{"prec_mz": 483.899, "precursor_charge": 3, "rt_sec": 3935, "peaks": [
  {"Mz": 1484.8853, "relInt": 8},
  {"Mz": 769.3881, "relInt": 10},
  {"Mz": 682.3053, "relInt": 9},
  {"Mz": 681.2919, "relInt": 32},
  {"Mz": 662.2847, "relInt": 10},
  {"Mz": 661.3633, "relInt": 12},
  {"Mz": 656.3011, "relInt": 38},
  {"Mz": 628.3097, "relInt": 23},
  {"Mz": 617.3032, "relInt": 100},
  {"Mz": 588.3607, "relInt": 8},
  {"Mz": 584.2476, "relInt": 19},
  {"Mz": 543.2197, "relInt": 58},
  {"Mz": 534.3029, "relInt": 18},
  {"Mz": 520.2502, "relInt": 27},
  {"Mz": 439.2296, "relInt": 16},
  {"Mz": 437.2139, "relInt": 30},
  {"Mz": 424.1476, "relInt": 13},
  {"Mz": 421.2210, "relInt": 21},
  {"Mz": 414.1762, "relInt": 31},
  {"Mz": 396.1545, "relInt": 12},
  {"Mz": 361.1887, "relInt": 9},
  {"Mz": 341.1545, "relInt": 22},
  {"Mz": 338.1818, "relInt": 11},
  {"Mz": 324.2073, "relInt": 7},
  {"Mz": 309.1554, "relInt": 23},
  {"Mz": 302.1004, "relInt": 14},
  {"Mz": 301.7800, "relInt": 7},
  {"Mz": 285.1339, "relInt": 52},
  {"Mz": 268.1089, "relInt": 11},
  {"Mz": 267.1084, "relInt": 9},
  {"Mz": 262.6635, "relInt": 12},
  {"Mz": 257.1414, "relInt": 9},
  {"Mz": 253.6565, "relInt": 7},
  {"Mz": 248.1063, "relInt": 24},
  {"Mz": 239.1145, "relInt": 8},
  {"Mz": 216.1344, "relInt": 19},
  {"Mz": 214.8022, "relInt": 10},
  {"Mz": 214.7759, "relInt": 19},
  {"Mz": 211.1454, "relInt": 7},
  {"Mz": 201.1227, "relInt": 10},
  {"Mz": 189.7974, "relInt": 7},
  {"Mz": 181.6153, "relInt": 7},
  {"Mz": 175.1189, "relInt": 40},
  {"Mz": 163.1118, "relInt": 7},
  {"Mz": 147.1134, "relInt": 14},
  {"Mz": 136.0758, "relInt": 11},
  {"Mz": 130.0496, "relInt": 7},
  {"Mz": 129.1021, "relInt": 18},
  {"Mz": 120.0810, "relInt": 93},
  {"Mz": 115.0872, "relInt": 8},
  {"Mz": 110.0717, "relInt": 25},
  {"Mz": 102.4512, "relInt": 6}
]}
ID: FHEEILPM[Oxidation]FDR, probability 0.99
PTMs: oxidation on M8
Monoisotopic mass: 1448.6758 Da
Cleavages seen: 8 of 10
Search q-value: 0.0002
Measured neutral mass: 1448.675 Da
Stretches of unproven order: F1-H2, F9-D10
Labelled peaks:
| m/z | ion |
|---|---|
| 110.0717 | H immonium |
| 120.0810 | F immonium |
| 175.1189 | y1 |
| 211.1454 | int(LP) |
| 239.1145 | int(HE-CO) |
| 257.1414 | a2 |
| 267.1084 | int(HE) |
| 285.1339 | b2 |
| 309.1554 | y5-CH4SO++ |
| 341.1545 | y5++ |
| 414.1762 | b3 |
| 437.2139 | y3 |
| 520.2502 | y4-CH4SO |
| 543.2197 | b4 |
| 584.2476 | y4 |
| 617.3032 | y5-CH4SO |
| 628.3097 | a5 |
| 656.3011 | b5 |
| 769.3881 | b6 |

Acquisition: Species listed for the study: Bos taurus and Mus musculus. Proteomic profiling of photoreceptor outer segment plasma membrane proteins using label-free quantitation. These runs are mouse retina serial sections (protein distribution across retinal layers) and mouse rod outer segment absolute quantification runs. The protease here was trypsin. Note that the data were acquired on Q Exactive HF with HCD fragmentation.